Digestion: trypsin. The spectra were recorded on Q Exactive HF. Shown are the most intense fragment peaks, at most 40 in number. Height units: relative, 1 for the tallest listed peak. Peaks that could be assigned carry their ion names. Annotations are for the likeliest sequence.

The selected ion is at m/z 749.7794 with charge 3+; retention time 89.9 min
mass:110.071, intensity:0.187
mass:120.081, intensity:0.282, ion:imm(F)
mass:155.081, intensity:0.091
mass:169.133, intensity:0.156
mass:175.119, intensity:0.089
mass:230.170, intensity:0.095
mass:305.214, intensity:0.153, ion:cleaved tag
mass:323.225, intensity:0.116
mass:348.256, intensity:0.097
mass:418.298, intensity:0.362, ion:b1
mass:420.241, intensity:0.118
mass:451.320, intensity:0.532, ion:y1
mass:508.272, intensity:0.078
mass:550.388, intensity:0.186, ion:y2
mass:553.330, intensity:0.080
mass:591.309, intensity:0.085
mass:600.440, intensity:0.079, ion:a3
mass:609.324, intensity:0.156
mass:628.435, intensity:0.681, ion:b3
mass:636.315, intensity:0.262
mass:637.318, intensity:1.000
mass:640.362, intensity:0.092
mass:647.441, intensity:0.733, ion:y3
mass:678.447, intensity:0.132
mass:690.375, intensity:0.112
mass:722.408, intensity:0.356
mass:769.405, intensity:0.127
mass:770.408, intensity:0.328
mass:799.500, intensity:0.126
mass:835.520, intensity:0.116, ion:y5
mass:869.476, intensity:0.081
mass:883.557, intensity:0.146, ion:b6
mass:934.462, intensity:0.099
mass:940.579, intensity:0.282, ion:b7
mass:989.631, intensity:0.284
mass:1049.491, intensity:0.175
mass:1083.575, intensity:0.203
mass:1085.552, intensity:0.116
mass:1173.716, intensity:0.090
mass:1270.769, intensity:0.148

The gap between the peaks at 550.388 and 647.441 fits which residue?
The interval measures 97.053 and matches proline (P), residue mass 97.053.

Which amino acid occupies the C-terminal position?
Lysine (K)

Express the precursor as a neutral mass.
Neutral mass: 2246.316 Da; formula: (m/z − 1.00728) × 3.

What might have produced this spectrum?
[TMTpro]-LPLPGTGPVEFSTPVK[TMTpro] - 0.99

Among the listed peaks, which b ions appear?
b1, b3, b6 and b7.

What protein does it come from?
Sterol regulatory element-binding protein cleavage-activating protein (Scap, A2RRU4), residues 47 to 62; number of other genes with the same peptide: 1.

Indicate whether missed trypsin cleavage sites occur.
Missed cleavages: none.